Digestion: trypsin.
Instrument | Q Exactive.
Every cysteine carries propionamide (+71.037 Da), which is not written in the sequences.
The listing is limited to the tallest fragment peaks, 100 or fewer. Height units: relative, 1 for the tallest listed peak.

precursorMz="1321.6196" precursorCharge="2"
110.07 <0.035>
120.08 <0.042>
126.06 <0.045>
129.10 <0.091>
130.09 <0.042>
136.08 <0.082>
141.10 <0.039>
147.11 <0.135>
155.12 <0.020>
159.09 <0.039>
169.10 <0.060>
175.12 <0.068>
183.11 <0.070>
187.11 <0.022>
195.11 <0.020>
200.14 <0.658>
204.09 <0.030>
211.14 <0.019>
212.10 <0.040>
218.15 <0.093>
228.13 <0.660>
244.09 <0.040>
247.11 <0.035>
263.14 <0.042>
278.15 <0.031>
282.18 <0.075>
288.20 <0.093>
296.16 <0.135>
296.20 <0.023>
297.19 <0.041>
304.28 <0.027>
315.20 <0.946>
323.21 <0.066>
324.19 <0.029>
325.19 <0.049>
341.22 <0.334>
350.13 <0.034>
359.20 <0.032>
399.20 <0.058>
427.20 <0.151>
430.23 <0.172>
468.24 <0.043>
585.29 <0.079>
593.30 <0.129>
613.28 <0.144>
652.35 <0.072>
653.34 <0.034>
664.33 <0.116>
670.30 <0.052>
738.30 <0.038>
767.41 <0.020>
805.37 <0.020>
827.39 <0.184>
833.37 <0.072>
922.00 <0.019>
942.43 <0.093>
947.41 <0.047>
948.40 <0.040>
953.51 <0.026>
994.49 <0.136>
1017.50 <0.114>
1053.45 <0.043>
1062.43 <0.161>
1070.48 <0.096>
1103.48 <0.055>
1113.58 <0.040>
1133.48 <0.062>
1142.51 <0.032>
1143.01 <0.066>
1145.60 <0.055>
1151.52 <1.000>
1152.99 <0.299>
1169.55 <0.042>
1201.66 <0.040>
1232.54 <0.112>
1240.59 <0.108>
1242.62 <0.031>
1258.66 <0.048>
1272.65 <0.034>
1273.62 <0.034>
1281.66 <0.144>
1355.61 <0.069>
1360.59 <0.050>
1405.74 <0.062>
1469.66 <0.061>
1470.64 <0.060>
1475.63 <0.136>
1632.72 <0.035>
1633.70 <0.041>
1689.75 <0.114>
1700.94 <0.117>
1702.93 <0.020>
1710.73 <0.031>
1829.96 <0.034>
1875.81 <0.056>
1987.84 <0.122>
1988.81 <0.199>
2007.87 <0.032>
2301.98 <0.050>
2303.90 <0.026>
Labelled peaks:
147.11: y1
218.15: y2
315.20: y3
430.23: y4
593.30: y5
664.33: y6
827.39: y7
942.43: y8
1070.48: y9
1169.55: y10
1240.59: y11
1355.61: y12
1469.66: y13
1632.72: y14
1689.75: y15
1875.81: y16
2301.98: y20
1151.52: y20^2
228.13: b2
341.22: b3
767.41: b7
953.51: b8
129.10: y1-18
130.09: y1-17
297.19: y3-18
1053.45: y9-17
1142.51: y20-18^2
1143.01: y20-17^2
323.21: b3-18
324.19: b3-17
200.14: a2
141.10: internal PA-28
169.10: internal PA
195.11: internal PP
211.14: internal IP
244.09: internal QD
278.15: internal PPT-18
296.16: internal PPT
350.13: internal DYA
427.20: internal PPTM
613.28: internal PPTMW
670.30: internal PPTMWG
136.08: immonium Y
159.09: immonium W
Best hit: NLIPPTMWGYNDAVQDYAYDPAK
Conf.: 99%
PTMs: none
Formula: C121H172N28O37S
Backbone bonds with an ion: 18 of 22
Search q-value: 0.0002
Precursor neutral mass: 2641.225 Da
Order not fixed by the main ion series: N1-L2, P4-M7